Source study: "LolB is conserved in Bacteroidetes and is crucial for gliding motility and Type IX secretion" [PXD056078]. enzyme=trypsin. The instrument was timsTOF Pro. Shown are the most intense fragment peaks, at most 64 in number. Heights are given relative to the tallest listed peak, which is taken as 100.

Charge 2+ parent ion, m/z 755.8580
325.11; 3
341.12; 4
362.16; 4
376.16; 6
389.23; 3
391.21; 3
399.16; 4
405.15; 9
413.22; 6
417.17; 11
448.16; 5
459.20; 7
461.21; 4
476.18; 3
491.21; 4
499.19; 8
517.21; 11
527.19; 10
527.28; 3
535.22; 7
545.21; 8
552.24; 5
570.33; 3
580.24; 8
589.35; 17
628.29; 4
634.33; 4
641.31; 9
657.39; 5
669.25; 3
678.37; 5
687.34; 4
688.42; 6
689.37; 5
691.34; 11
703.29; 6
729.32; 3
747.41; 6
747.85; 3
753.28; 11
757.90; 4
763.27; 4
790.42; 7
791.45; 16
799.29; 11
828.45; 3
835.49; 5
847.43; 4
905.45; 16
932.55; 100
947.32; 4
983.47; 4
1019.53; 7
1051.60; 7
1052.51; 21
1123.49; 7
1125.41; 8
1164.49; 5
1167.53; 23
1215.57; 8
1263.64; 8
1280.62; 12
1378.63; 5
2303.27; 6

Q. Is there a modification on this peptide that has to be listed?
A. Negative.

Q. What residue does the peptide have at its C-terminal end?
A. K (lysine).

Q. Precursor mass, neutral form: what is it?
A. Neutral mass: 1509.701 Da; formula: (m/z − 1.00728) × 2.

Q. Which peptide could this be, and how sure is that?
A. TELDFDVNDALMK (99%)

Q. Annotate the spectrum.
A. 691.34 is y6; 790.42 is y7; 1052.51 is y9; 1167.53 is y10; 1280.62 is y11; 459.20 is b4; 703.29 is b6-H2O; 491.21 is int. LDFD
Probably mixed in: SASNGYPFVSIIEK, 2+, precursor 756.39. Ions: 417.17 is b5; 580.24 is b6; 589.35 is y5; 688.42 is y6; 835.49 is y7; 932.55 is y8